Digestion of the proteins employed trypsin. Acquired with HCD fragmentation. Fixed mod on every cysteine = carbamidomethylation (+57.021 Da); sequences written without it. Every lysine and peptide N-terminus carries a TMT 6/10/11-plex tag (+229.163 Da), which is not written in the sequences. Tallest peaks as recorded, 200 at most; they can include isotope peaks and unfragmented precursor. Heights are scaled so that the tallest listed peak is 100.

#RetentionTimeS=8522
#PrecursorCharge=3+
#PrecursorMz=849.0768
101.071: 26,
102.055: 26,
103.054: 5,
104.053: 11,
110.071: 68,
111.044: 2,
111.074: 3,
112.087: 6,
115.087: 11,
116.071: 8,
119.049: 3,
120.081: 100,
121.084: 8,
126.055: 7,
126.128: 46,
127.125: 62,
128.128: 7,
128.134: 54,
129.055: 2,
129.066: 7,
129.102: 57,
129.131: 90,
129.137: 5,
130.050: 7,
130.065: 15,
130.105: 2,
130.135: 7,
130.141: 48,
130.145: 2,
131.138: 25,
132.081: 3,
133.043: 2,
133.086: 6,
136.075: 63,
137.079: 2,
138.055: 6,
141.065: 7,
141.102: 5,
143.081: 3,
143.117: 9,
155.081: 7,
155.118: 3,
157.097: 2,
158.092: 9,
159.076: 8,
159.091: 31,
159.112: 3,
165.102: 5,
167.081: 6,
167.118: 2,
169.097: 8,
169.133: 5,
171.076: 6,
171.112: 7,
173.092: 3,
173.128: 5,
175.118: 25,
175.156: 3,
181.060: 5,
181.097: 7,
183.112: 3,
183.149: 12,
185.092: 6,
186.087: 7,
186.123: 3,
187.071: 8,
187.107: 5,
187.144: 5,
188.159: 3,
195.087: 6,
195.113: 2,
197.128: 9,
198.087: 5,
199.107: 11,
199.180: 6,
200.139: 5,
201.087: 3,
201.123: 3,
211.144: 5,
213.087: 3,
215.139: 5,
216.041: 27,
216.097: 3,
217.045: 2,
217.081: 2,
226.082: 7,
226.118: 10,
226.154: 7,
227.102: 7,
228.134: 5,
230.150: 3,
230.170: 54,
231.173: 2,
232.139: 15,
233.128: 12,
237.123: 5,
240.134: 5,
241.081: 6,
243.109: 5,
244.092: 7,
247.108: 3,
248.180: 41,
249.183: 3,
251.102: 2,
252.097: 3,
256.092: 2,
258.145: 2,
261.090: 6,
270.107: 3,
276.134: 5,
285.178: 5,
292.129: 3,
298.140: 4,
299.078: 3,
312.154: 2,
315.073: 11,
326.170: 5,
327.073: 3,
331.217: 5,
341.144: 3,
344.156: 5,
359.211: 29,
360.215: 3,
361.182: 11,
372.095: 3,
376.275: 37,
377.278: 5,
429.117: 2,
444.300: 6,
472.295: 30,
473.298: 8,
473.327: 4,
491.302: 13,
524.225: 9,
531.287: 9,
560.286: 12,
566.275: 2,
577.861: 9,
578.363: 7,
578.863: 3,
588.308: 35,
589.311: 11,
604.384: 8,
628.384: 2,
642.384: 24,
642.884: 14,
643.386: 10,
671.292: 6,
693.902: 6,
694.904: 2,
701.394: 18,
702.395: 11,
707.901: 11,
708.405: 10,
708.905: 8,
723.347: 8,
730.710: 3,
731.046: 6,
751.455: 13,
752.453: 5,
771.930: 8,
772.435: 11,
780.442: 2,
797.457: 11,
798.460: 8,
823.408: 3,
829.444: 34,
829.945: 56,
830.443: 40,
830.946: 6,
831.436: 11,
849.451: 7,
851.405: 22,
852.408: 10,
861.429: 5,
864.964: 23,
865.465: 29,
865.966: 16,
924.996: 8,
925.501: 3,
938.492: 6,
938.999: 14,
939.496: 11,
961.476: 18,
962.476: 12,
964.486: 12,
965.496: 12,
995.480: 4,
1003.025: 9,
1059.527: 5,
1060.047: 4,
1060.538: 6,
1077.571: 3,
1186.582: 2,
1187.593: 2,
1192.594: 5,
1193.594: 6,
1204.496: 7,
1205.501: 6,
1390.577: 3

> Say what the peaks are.
376.275 y1, 491.302 y2, 604.384 y3, 751.455 y4, 560.286 b3, 723.347 b4, 851.405 b5, 964.486 b6, 1077.571 b7, 1192.594 b8, 823.408 a5, 101.071 imm. Q, 102.055 imm. E, 120.081 imm. F, 133.043 imm. C(cam), 136.075 imm. Y, 216.041 imm. Y(ph), 230.170 tag ion, 126.128 reporter, 127.125 reporter, 128.128 reporter, 128.134 reporter, 129.131 reporter, 129.137 reporter, 130.135 reporter, 130.141 reporter, 130.145 reporter, 131.138 reporter, 121.084 imm. F iso1, 137.079 imm. Y iso1, 217.045 imm. Y(ph) iso1, 231.173 tag ion iso1, 377.278 y1 iso1, 752.453 y4 iso1, 852.408 b5 iso1, 965.496 b6 iso1, 1193.594 b8 iso1

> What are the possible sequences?
1. SNEYQLIDCAQY[Phospho]FLDK (prob. 0.99)

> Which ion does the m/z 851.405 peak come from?
For m/z 851.405, the assignment is b5: the first 5 residues (SNEYQ), charge 1+.